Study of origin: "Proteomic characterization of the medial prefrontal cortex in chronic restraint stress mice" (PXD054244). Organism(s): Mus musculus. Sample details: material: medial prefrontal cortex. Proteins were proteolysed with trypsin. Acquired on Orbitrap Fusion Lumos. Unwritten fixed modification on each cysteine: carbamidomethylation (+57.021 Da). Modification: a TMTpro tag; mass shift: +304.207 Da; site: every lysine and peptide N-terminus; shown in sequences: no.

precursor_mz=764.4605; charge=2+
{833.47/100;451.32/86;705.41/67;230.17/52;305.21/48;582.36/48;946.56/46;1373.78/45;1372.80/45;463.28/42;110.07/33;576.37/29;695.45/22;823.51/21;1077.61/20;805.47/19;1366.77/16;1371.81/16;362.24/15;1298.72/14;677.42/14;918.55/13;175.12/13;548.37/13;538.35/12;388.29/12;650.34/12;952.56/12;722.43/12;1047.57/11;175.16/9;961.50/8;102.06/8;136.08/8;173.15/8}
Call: GTLEQIMK, 0.99
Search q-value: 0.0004; Order taken from the database: none
Explained peaks: immonium E (102.06) | cleaved tag (305.21) | b1+ (362.24) | y1+ (451.32) | b2+ (463.28) | a3+ (548.37) | b3+ (576.37) | y2+ (582.36) | a4+ (677.42) | y3+ (695.45) | b4+ (705.41) | y4+ (823.51) | b5+ (833.47) | b6+ (946.56) | y5+ (952.56) | b7+ (1077.61)